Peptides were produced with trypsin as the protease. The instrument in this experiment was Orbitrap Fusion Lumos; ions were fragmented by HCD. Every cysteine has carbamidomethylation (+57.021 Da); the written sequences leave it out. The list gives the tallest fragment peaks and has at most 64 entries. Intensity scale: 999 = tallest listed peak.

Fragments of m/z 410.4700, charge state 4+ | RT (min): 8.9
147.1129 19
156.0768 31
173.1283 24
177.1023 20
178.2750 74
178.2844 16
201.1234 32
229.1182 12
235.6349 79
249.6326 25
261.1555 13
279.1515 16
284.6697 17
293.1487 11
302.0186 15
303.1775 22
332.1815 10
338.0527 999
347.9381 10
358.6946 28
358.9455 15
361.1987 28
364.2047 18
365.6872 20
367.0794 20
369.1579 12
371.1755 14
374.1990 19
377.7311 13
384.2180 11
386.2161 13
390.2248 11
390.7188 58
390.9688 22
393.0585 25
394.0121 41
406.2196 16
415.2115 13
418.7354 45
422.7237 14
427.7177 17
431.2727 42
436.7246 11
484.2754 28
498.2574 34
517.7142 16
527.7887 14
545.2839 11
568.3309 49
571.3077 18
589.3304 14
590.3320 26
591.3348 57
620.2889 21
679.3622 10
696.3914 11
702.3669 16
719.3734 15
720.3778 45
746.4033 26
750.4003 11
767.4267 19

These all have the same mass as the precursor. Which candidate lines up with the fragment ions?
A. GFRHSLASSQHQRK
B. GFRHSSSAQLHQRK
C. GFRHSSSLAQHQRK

GFRHSSSLAQHQRK, labeled C.

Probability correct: 0.99
Fragment matches: 147.1129 (y1), 177.1023 (a2), 249.6326 (b4++), 284.6697 (y4++), 293.1487 (b5++), 361.1987 (b3), 371.1755 (b7-H2O++), 384.2180 (y6++), 427.7177 (b8-H2O++), 431.2727 (y3), 436.7246 (b8++), 484.2754 (y8++), 498.2574 (b4), 527.7887 (y9++), 568.3309 (y4), 571.3077 (y10++), 679.3622 (y5-NH3), 696.3914 (y5), 750.4003 (y6-NH3), 767.4267 (y6)